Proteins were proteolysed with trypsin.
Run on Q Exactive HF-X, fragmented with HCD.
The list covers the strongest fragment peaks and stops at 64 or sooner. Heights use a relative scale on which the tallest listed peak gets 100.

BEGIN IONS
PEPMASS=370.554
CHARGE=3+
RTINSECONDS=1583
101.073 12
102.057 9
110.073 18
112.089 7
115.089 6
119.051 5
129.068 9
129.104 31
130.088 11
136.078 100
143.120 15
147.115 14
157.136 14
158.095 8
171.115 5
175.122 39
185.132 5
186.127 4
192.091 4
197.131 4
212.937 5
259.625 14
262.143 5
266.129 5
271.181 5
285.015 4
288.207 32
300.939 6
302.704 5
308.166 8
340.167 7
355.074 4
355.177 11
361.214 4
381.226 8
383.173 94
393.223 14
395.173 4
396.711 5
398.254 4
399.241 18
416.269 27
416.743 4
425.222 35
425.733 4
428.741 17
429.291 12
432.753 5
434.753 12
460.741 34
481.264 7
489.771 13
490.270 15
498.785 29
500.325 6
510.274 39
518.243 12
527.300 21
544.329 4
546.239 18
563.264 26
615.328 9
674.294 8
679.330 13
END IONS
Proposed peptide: IGAHEIKVDK
Posterior probability: 80%
Alternatives: other (prob. 20%)
Neutral mass: 1108.640 Da
Peak labels: 147.115 (y1+) | 262.143 (y2+) | 361.214 (y3+) | 434.753 (y7++) | 498.785 (y9++) | 171.115 (b2+) | 129.104 (y1-H2O+) | 130.088 (y1-NH3+) | 490.270 (y9-NH3++) | 143.120 (a2+) | 102.057 (Imm-E) | 110.073 (Imm-H)